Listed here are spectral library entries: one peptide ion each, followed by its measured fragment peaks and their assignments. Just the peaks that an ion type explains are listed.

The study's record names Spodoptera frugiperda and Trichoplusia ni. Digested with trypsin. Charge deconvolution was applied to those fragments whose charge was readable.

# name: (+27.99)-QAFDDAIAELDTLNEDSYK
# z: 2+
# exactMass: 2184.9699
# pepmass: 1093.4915
m/z  intensity (%)  ion
120.08  39  immonium F
136.08  11  immonium Y
147.11  13  y1
157.06  23  b1
228.10  100  b2
244.09  11  internal-NE
263.10  11  internal-FD
347.17  17  a3
375.17  53  b3
378.13  36  internal-FDD
397.21  19  y3
449.17  30  internal-AFDD
472.18  14  b4-H2O
490.19  13  b4
512.24  23  y4
587.21  51  b5-H2O
605.22  65  b5
641.28  15  y5
658.24  19  b6-H2O
676.26  53  b6
755.32  33  y6
868.40  11  y7
969.45  26  y8
1084.48  24  y9
1197.56  14  y10
1326.61  15  y11
1397.65  42  y12
Match probability: 0.90